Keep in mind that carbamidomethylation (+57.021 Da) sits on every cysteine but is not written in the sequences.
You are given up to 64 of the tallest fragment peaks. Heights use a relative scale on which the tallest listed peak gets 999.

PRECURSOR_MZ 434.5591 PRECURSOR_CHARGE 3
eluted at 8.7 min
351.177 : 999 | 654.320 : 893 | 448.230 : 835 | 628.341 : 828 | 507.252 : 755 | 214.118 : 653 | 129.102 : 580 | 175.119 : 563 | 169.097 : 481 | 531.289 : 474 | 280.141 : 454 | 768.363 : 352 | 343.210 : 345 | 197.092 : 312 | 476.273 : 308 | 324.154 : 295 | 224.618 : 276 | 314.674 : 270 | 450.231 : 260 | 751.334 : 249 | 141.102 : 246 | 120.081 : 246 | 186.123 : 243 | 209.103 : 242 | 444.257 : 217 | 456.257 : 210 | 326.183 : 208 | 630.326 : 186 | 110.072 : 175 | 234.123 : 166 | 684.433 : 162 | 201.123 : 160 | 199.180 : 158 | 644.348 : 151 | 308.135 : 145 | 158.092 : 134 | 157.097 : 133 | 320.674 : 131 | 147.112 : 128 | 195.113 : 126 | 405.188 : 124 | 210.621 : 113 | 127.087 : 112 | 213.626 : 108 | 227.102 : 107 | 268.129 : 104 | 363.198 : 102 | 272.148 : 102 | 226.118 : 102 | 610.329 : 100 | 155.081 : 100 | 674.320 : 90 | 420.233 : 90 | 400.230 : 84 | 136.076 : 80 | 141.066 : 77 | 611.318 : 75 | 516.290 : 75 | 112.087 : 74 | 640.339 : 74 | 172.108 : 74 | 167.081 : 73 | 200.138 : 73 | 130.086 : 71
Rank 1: AHAAPPEPSTPAR, 99%
Formula: C56H88N18O18 | Precursor mass error: +2.4 ppm | Intensity explained: 54% | Bonds covered: 9 of 12 | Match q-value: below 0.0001 | Protein match: Uncharacterized protein (CHLRE_09g387912v5, A0A2K3DDV8) | Organism: Chlamydomonas reinhardtii | Stretches of unproven order: A1-H2, P6-E7, P11-A12
Explained peaks: 351.177 -> b4 | 448.230 -> b5 | 628.341 -> y6 | 214.118 -> y4-NH3^2 | 175.119 -> y1 | 169.097 -> int AP | 531.289 -> y5 | 280.141 -> b3 | 343.210 -> y3 | 324.154 -> int PPE | 224.618 -> b5^2 | 314.674 -> y6^2 | 141.102 -> int AP-CO | 209.103 -> b2 | 444.257 -> y4 | 326.183 -> y3-NH3 | 110.072 -> imm(H) | 158.092 -> y1-NH3 | 195.113 -> int PP | 213.626 -> y4-H2O^2 | 227.102 -> int PE | 610.329 -> y6-H2O | 674.320 -> b7 | 420.233 -> a5 | 611.318 -> y6-NH3 | 112.087 -> imm(R-NH3) | 172.108 -> y3^2

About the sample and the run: Taxon: Chlamydomonas reinhardtii. Recorded for this sample: strain: 21gr (CC-1690, mt+); genotype: wild type; material: cilia. Digest: trypsin. Measured on Q Exactive HF (HCD).